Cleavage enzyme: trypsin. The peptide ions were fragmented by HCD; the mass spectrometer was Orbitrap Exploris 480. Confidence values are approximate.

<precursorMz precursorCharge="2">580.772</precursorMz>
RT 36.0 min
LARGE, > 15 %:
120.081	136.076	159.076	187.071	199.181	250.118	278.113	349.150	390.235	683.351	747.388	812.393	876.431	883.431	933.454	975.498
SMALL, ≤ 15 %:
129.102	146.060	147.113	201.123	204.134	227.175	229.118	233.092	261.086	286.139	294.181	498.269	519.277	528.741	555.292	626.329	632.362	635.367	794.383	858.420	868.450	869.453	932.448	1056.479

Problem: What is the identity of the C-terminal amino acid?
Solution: K, lysine.

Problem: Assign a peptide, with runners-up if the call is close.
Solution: NYAEGAGGFFK
Posterior probability: 99%

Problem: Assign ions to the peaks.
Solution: 120.081 = immonium F; 129.102 = y1-H2O+; 136.076 = immonium Y; 147.113 = y1+; 250.118 = a2+; 261.086 = b2-NH3+; 278.113 = b2+; 294.181 = y2+; 349.150 = b3+; 498.269 = y4+; 555.292 = y5+; 626.329 = y6+; 683.351 = y7+; 794.383 = y8-H2O+; 812.393 = y8+; 883.431 = y9+
Looks chimeric with: DAVEDLESVGK [z=2] - 187.071 = b2+; 204.134 = y2+; 286.139 = b3+; 390.235 = y4+; 519.277 = y5+; 632.362 = y6+; 747.388 = y7+; 876.431 = y8+; 975.498 = y9+